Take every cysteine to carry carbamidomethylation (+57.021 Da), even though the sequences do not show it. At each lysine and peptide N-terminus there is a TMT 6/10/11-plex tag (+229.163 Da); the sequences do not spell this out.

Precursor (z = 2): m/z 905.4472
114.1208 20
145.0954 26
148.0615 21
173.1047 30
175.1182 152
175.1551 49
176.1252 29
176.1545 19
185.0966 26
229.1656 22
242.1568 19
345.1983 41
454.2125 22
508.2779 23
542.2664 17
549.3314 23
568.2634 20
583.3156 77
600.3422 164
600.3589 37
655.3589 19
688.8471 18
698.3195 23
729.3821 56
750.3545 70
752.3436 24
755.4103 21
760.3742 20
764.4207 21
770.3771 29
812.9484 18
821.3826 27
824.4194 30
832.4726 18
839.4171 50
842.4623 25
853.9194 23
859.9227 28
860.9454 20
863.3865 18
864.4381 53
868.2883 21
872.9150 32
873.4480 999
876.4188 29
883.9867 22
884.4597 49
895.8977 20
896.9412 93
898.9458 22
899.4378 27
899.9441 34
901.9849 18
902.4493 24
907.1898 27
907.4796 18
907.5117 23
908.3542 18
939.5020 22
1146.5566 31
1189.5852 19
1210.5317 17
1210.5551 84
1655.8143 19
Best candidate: DEFEAM(ox)LEPSLQR
Match confidence: 99%
Modifications: oxidation on M6
Molecular formula: C75[13C]4H125N18[15N]O27S
Calculated monoisotopic mass: 1808.8818 Da
Error: -1.1 ppm
Intensity explained: 58%
Cleavages seen: 8 of 12
Measured neutral mass: 1808.880 Da
Stretches of unproven order: E2-F3, P9-Q12
Fragment annotation:
  175.1182 y1
  600.3422 y5
  729.3821 y6
  842.4623 y7
  1189.5852 y10
  345.1983 b1
  750.3545 b4
  821.3826 b5
  1210.5551 b8
  583.3156 y5-17
  873.4480 precursor-64^2
  896.9412 precursor-17^2

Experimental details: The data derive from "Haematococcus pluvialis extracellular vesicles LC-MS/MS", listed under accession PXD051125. The sample: organism: Haematococcus pluvialis; material: extracellular vesicles from culture medium; treatment: high light (350 µmol/m2/s) and sodium acetate (45 mM) stress; extract: exosome protein extraction kit, tryptic peptides; method: TMT labelling, HPLC fractionation, LC-MS/MS. Digestion was done with trypsin.